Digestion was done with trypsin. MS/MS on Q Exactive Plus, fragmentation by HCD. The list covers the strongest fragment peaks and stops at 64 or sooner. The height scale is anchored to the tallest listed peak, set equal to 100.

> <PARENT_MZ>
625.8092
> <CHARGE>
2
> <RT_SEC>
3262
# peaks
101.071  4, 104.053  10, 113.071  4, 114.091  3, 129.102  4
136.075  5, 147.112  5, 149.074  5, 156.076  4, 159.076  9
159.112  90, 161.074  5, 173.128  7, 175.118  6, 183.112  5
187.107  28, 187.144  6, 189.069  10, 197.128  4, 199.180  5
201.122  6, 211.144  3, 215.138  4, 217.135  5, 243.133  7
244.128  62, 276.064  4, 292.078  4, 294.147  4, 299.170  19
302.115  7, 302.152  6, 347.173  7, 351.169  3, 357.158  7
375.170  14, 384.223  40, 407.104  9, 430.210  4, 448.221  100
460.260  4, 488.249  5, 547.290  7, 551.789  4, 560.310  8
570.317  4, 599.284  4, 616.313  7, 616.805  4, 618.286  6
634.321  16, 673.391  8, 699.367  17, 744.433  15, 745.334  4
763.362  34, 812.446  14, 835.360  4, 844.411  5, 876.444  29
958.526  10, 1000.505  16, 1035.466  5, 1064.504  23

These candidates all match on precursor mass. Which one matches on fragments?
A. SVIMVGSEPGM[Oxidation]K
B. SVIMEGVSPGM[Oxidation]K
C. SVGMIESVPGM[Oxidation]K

C, namely SVGMIESVPGM[Oxidation]K. Matches (b and y ions) = 6 for A, 7 for B and 13 for C.

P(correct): 0.99
Peak identities: 147.112: y1 | 294.147: y2 | 351.169: y3 | 448.221: y4 | 547.290: y5 | 634.321: y6 | 763.362: y7 | 876.444: y8 | 1064.504: y10 | 187.107: b2 | 244.128: b3 | 375.170: b4 | 488.249: b5 | 129.102: y1-H2O | 384.223: y4-CH4SO | 616.313: y6-H2O | 699.367: y7-CH4SO | 812.446: y8-CH4SO | 430.210: y8-NH3++ | 1000.505: y10-CH4SO | 357.158: b4-H2O | 599.284: b6-H2O | 159.112: a2 | 347.173: a4 | 460.260: a5 | 616.805: p-H2O++ | 161.074: internal GM-CO | 189.069: internal GM | 197.128: internal VP | 215.138: internal IE-CO | 243.133: internal IE | 302.115: internal PGM[Oxidation] | 302.152: internal GMI | 104.053: imm. M